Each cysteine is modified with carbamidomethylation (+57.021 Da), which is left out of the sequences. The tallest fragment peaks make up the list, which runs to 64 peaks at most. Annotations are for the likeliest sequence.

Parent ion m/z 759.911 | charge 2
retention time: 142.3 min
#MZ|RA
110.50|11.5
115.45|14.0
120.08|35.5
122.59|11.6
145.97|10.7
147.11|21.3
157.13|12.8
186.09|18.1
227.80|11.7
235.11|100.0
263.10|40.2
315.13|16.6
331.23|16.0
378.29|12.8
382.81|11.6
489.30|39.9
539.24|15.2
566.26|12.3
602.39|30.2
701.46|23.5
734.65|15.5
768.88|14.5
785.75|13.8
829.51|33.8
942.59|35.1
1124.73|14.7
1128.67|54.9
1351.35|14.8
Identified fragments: y1 +K at 147.11, y3 +AI at 331.23, y5 +SA at 489.30, y6 +L at 602.39, y7 +V at 701.46, y8 +Q at 829.51, y9 +L at 942.59, y11 +GE at 1128.67, b2 +DF at 263.10, a2 at 235.11, int QG at 186.09, int QGE at 315.13, imm. F at 120.08
Candidates: {"DFQGELQVLSAAIK": "99%"}
Modifications: none | Molecular formula: C68H111N17O22 | Explained intensity: 70% | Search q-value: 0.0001 | From protein: Arachidonate 12-lipoxygenase, 12R-type-like (LOC115592157, A0A671WZH0) | Position in protein: 633-646 | Measured neutral mass: 1517.807 Da

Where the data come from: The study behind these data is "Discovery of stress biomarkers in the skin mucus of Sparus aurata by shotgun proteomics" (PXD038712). Organism of origin: Sparus aurata. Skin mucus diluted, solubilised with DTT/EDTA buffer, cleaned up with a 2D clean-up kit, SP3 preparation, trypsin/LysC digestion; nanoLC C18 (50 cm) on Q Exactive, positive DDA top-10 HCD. Sample details: material: skin mucus; treatment: hypoxia. The digest was prepared with trypsin. Acquisition instrument: Q Exactive.